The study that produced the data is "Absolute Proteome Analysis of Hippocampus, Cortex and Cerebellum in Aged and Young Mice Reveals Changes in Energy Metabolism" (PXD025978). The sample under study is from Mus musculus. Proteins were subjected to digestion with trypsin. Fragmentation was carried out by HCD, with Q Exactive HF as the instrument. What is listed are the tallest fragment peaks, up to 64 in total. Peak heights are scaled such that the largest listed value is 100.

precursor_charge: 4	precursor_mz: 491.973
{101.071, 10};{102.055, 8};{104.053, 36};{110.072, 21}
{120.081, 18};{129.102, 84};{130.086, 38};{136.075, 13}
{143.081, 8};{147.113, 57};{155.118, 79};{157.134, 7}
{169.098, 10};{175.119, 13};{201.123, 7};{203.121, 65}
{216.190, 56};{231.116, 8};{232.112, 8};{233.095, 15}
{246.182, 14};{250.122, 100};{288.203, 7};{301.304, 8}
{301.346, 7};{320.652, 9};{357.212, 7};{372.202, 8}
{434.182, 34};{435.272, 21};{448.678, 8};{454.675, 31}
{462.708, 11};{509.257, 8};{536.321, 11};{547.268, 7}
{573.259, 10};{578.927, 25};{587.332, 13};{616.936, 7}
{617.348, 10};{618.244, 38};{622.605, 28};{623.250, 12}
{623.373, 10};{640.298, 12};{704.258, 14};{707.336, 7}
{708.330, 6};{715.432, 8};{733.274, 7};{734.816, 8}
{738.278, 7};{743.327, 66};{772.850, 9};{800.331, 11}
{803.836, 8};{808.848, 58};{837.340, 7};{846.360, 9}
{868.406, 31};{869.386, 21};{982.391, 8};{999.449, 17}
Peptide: VMSQRHMIDGRWCDCK, fairly high
Formula: C80H129N27O23S4 | Calculated mass: 1963.8637 Da | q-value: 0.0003 | Protein match: TAR DNA-binding protein 43 (Tardbp, Q921F2) | Species: Mus musculus | Order not fixed by the main ion series: S3-I8, G10-D14
Peak labels:
{101.071, 10} immonium Q;{102.055, 8} ?;{104.053, 36} immonium M;{110.072, 21} immonium H
{120.081, 18} ?;{129.102, 84} y1-H2O;{130.086, 38} y1-NH3;{136.075, 13} ?
{143.081, 8} ?;{147.113, 57} y1;{155.118, 79} ?;{157.134, 7} ?
{169.098, 10} ?;{175.119, 13} ?;{201.123, 7} ?;{203.121, 65} a2
{216.190, 56} ?;{231.116, 8} b2;{232.112, 8} y2-H2O;{233.095, 15} y2-NH3
{246.182, 14} ?;{250.122, 100} y2;{288.203, 7} ?;{301.304, 8} ?
{301.346, 7} ?;{320.652, 9} ?;{357.212, 7} ?;{372.202, 8} internal-SQR
{434.182, 34} y7++;{435.272, 21} ?;{448.678, 8} ?;{454.675, 31} ?
{462.708, 11} ?;{509.257, 8} internal-SQRH;{536.321, 11} ?;{547.268, 7} ?
{573.259, 10} ?;{578.927, 25} y14+++;{587.332, 13} ?;{616.936, 7} ?
{617.348, 10} ?;{618.244, 38} ?;{622.605, 28} y15+++;{623.250, 12} ?
{623.373, 10} ?;{640.298, 12} ?;{704.258, 14} ?;{707.336, 7} ?
{708.330, 6} ?;{715.432, 8} ?;{733.274, 7} ?;{734.816, 8} ?
{738.278, 7} ?;{743.327, 66} ?;{772.850, 9} ?;{800.331, 11} ?
{803.836, 8} ?;{808.848, 58} ?;{837.340, 7} ?;{846.360, 9} ?
{868.406, 31} ?;{869.386, 21} ?;{982.391, 8} y8;{999.449, 17} ?